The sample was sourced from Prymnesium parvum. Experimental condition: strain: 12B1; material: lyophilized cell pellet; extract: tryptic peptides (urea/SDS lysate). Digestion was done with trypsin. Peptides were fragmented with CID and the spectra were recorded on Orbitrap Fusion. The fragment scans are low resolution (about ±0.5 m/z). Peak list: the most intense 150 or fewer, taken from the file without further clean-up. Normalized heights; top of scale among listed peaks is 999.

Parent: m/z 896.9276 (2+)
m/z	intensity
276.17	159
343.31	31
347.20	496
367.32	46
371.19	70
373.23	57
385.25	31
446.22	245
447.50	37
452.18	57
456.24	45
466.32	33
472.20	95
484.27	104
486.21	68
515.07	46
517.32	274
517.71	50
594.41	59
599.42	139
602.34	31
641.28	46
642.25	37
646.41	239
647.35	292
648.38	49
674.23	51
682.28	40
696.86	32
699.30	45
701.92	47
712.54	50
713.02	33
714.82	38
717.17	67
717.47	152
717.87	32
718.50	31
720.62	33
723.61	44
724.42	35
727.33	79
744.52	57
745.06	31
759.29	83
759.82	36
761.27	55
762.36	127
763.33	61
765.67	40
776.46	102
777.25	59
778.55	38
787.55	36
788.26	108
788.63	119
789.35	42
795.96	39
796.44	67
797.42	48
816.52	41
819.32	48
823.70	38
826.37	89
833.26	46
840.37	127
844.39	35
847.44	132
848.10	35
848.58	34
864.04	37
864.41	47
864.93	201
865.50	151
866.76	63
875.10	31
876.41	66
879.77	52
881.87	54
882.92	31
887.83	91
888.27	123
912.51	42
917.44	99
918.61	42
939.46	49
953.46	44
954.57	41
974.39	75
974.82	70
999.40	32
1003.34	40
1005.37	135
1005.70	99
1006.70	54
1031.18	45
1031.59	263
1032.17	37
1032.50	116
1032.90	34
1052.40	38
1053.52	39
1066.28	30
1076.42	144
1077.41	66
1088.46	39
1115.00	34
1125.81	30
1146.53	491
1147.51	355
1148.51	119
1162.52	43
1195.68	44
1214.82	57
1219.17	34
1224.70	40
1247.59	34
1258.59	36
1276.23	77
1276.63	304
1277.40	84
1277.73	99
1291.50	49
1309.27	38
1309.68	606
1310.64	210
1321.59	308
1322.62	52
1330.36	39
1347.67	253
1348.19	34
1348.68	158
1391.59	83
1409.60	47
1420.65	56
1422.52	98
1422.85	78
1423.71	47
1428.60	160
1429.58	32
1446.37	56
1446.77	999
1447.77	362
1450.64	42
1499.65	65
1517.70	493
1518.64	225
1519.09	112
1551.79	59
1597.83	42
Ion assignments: y2 = 276.17, y3 = 347.20, y4 = 446.22, y5 = 517.32, y6 = 646.41, y7 = 717.47, y8 = 788.63, y9 = 917.44, y11 = 1031.59, y12 = 1146.53, y13 = 1309.68, y15 = 1551.79, y15(2+) = 776.46, y16(2+) = 826.37, b4 = 371.19, b5 = 484.27, b6 = 647.35, b7 = 762.36, b8 = 819.32, b9 = 876.41, b10 = 1005.37, b11 = 1076.42, b13 = 1276.63, b14 = 1347.67, b15 = 1446.77, b16 = 1517.70, b5-H2O = 466.32, b13-H2O = 1258.59, b15-H2O = 1428.60, b16-H2O = 1499.65, a4 = 343.31, a5 = 456.24, p-H2O(2+) = 888.27, b6 isotope = 648.38, b7 isotope = 763.33, y9 isotope = 918.61, b11 isotope = 1077.41, y13 isotope = 1310.64, b15-H2O isotope = 1429.58, b15 isotope = 1447.77, b16 isotope = 1518.64
Peptide candidates:
- AAVELYDGGEAAEAVAKE (0.99)
Modified residues: none
Calculated monoisotopic mass: 1791.8527 Da
Mass error: -6.7 ppm
Cleavages seen: 15 of 17
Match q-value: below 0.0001
Organism: Prymnesium parvum
Observed mass: 1791.841 Da
Order taken from the database: K17-E18